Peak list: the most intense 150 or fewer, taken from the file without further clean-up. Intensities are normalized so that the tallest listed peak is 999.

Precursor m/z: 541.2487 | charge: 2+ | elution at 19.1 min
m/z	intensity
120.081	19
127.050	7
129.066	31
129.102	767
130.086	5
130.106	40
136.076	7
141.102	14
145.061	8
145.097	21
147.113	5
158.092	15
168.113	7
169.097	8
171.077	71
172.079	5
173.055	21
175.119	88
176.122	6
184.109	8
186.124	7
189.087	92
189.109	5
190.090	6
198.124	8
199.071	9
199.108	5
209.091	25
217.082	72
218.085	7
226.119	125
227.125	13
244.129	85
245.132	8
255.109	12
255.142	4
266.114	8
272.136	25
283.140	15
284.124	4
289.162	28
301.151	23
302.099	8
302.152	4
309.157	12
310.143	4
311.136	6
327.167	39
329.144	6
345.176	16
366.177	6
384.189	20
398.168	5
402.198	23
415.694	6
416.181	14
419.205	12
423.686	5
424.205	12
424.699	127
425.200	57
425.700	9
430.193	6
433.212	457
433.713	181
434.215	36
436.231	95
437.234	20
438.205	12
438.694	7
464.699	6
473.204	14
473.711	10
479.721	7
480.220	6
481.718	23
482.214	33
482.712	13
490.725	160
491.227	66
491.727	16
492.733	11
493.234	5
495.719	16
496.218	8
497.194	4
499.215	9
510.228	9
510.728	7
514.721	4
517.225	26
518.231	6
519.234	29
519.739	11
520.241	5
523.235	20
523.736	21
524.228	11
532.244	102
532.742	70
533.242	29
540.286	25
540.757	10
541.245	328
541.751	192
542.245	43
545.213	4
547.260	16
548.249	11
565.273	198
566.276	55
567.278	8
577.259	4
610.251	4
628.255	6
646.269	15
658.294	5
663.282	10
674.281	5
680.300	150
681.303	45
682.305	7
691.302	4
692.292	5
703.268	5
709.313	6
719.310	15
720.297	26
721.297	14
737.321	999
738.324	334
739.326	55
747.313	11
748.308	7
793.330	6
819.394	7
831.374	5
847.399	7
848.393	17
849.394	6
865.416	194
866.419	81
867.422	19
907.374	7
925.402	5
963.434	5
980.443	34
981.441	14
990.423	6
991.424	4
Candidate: TDKGDEFNR
Confidence: firm
Monoisotopic mass: 1080.4836 Da; Share of listed intensity explained: 75%; Bonds covered: 8 of 8; Source protein: Integrin beta (LOC127368572, A0A8P4KA38); Residues: 230-238; Taxon: Dicentrarchus labrax; Precursor neutral mass: 1080.483 Da; Termini: one end was not made by the enzyme; Stretches of unproven order: none
Labelled peaks:
120.081	immonium F
145.061	internal GD-CO
158.092	y1-NH3
173.055	internal GD
175.119	y1
176.122	y1 13C
186.124	internal KG
189.087	a2
190.090	a2 13C
199.071	b2-H2O
217.082	b2
218.085	b2 13C
244.129	internal DK
245.132	internal DK 13C
272.136	y2-NH3
283.140	y4²⁺
289.162	y2
301.151	internal DKG
302.099	internal GDE
302.152	internal DKG 13C
327.167	b3-H2O
345.176	b3
384.189	b4-H2O
402.198	b4
419.205	y3-NH3
424.205	y7-H2O²⁺
424.699	y7-NH3²⁺
425.200	y7-NH3²⁺ 13C
425.700	y7-NH3²⁺ 13C2
430.193	internal KGDE
433.212	y7²⁺
433.713	y7²⁺ 13C
434.215	y7²⁺ 13C2
436.231	y3
437.234	y3 13C
481.718	y8-H2O²⁺
482.214	y8-NH3²⁺
482.712	y8-NH3²⁺ 13C
490.725	y8²⁺
491.227	y8²⁺ 13C
491.727	y8²⁺ 13C2
499.215	b5-H2O
517.225	b5
518.231	b5 13C
532.244	p-H2O²⁺
532.742	p-H2O²⁺ 13C
533.242	p-H2O²⁺ 13C2
541.245	p²⁺
541.751	p²⁺ 13C
547.260	y4-H2O
548.249	y4-NH3
565.273	y4
566.276	y4 13C
567.278	y4 13C2
628.255	b6-H2O
646.269	b6
680.300	y5
681.303	y5 13C
682.305	y5 13C2
719.310	y6-H2O
720.297	y6-NH3
721.297	y6-NH3 13C
737.321	y6
738.324	y6 13C
739.326	y6 13C2
793.330	b7
847.399	y7-H2O
848.393	y7-NH3
849.394	y7-NH3 13C
865.416	y7
866.419	y7 13C
867.422	y7 13C2
907.374	b8
980.443	y8
981.441	y8 13C

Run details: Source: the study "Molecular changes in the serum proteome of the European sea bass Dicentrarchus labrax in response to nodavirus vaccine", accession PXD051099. Source organism: Dicentrarchus labrax. Sample details: material: blood serum. Proteins were proteolysed with trypsin. Measured on Orbitrap Exploris 480.